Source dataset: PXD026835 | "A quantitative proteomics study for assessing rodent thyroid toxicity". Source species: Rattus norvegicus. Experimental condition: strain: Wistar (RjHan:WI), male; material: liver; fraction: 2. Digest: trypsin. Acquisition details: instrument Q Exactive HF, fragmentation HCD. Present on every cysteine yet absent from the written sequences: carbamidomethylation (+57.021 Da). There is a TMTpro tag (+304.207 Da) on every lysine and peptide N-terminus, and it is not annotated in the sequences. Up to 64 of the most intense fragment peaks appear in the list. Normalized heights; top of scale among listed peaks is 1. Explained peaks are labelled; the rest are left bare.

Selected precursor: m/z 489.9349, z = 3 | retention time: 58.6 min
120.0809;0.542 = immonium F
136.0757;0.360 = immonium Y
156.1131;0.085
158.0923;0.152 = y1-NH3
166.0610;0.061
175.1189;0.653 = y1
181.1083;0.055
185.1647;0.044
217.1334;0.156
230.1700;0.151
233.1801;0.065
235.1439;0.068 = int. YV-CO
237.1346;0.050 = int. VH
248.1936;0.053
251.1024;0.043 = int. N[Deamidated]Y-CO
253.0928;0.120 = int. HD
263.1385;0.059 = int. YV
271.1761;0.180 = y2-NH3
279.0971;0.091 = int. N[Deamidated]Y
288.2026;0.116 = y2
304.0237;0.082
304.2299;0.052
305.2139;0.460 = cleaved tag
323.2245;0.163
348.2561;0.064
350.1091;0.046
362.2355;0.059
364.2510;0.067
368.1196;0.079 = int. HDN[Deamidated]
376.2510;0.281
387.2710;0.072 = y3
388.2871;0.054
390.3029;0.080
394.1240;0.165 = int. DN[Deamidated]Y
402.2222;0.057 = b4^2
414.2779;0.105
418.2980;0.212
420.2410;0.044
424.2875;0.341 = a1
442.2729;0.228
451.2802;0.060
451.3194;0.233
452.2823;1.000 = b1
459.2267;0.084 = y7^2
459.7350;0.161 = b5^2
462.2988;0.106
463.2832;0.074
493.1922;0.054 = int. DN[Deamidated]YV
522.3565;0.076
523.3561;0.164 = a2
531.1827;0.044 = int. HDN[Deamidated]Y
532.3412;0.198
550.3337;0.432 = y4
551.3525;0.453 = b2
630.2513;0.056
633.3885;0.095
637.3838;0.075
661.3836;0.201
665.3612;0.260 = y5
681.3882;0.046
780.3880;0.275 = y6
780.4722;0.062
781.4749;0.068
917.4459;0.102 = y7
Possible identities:
#1 FVHDN[Deamidated]YVIR | very strong, 99%
Mods: deamidation on N5
Source protein: Carbamoyl-phosphate synthase [ammonia], mitochondrial (Cps1, P07756)
Protein positions: 1445-1453
Residues the ladder does not order: none